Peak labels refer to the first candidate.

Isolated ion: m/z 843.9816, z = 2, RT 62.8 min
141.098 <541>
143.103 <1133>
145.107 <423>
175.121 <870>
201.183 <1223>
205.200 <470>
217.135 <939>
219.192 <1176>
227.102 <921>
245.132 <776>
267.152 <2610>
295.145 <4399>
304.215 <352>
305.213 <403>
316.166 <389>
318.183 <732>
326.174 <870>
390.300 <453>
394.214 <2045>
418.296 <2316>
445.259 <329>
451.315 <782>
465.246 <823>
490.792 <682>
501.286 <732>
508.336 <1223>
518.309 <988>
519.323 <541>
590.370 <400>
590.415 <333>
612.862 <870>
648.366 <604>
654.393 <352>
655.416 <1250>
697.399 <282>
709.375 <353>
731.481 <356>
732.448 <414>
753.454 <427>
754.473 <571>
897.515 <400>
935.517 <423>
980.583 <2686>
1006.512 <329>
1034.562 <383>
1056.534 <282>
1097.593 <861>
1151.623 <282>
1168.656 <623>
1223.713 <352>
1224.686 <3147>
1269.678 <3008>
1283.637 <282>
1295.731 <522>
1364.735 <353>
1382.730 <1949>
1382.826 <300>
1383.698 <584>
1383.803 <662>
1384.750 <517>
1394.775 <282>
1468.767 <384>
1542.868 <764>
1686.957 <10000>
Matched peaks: 175.121 (y_1), 518.309 (y_4), 732.448 (y_6), 1097.593 (y_9), 1269.678 (y_11), 418.296 (b_1), 753.454 (b_4), 501.286 (y_4-NH3), 1151.623 (y_10-NH3), 390.300 (a_1)
Interpretation: (itraq8)-LTAYAMTIPFVR - very high
Modified residues: an iTRAQ 8-plex tag on the N-terminus; Chemical formula: C72[13C]7H127N18[15N]O19S; Error: +0.3 ppm; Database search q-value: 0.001; Species: Homo sapiens; Neutral mass: 1685.949 Da; Order not fixed by the main ion series: T2-A3, A5-M6, T7-I8, P9-V11

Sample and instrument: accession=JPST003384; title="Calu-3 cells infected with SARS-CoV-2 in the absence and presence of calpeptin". Biological source: Homo sapiens. The sample: strain: Calu-3; material: cells. The proteins had been digested by trypsin. Measured on TripleTOF 5600.